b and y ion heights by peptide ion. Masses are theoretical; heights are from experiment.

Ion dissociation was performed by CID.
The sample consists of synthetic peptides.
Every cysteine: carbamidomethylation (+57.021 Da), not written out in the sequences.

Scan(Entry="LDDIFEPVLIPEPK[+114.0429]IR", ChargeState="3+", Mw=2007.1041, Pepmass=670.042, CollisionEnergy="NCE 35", data=[
    (229.118, 70, "b2"),
    (314.200, 70, "y4++"),
    (344.145, 270, "b3"),
    (427.248, 750, "y6++"),
    (457.229, 130, "b4"),
    (483.790, 120, "y7++"),
    (530.341, 10, "y3"),
    (540.332, 20, "y8++"),
    (589.866, 20, "y9++"),
    (604.298, 90, "b5"),
    (627.394, 230, "y4"),
    (638.393, 240, "y10++"),
    (702.914, 120, "y11++"),
    (733.340, 50, "b6"),
    (756.436, 30, "y5"),
    (776.448, 690, "y12++"),
    (830.393, 20, "b7"),
    (832.990, 60, "y13++"),
    (853.489, 1000, "y6"),
    (890.504, 500, "y14++"),
    (929.461, 90, "b8"),
    (948.017, 70, "y15++"),
    (966.573, 80, "y7"),
    (1042.546, 290, "b9"),
    (1079.657, 30, "y8"),
    (1155.630, 150, "b10"),
    (1275.778, 10, "y10")
])

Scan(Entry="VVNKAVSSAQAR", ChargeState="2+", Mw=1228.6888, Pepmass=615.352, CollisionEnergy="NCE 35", data=[
    (199.144, 20, "b2"),
    (246.156, 20, "y2"),
    (313.187, 80, "b3"),
    (374.215, 60, "y3"),
    (441.282, 170, "b4"),
    (445.252, 110, "y4"),
    (459.262, 130, "y9++"),
    (512.319, 260, "b5"),
    (516.283, 640, "y10++"),
    (528.296, 10, "b11++"),
    (532.284, 230, "y5"),
    (565.817, 150, "y11++"),
    (619.316, 50, "y6"),
    (698.420, 100, "b7"),
    (718.384, 770, "y7"),
    (785.452, 40, "b8"),
    (789.421, 1000, "y8"),
    (856.489, 30, "b9"),
    (917.516, 100, "y9"),
    (984.547, 20, "b10"),
    (1031.559, 90, "y10"),
    (1055.584, 20, "b11")
])

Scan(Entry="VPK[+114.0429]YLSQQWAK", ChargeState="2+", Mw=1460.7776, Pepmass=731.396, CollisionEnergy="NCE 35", data=[
    (404.229, 50, "y3"),
    (439.266, 170, "b3"),
    (532.288, 30, "y4"),
    (602.330, 70, "b4"),
    (633.336, 220, "y9++"),
    (658.343, 30, "b10++"),
    (660.346, 40, "y5"),
    (681.862, 1000, "y10++"),
    (715.414, 110, "b5"),
    (747.378, 160, "y6"),
    (802.446, 20, "b6"),
    (860.462, 130, "y7"),
    (930.504, 20, "b7"),
    (1023.526, 230, "y8"),
    (1058.563, 40, "b8"),
    (1244.642, 40, "b9"),
    (1265.664, 50, "y9"),
    (1315.679, 40, "b10")
])

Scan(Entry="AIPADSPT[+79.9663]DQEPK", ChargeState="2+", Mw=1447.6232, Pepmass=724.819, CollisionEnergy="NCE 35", data=[
    (244.166, 10, "y2"),
    (584.232, 70, "y10++"),
    (632.758, 1000, "y11++"),
    (894.360, 20, "y7"),
    (981.392, 20, "y8"),
    (1096.419, 10, "y9"),
    (1205.472, 10, "b11"),
    (1264.509, 20, "y11")
])

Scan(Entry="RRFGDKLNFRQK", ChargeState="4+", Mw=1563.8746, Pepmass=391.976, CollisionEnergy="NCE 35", data=[
    (147.113, 87, "y1"),
    (157.108, 43, "b2++"),
    (254.145, 22, "b6+++"),
    (259.153, 22, "b4++"),
    (275.171, 22, "y2"),
    (289.674, 22, "y4++"),
    (291.840, 87, "b7+++"),
    (311.859, 22, "y7+++"),
    (316.667, 1000, "b5++"),
    (329.854, 65, "b8+++"),
    (346.696, 87, "y5++"),
    (350.201, 65, "y8+++"),
    (369.209, 65, "y9+++"),
    (378.877, 239, "b9+++"),
    (380.714, 500, "b6++"),
    (403.238, 43, "y6++"),
    (431.272, 435, "y3"),
    (437.256, 348, "b7++"),
    (460.278, 65, "b3"),
    (467.285, 304, "y7++"),
    (470.265, 196, "y11+++"),
    (473.597, 957, "b11+++"),
    (494.278, 87, "b8++"),
    (517.299, 43, "b4"),
    (567.812, 22, "b9++"),
    (578.341, 87, "y4"),
    (692.384, 65, "y5"),
    (805.468, 65, "y6")
])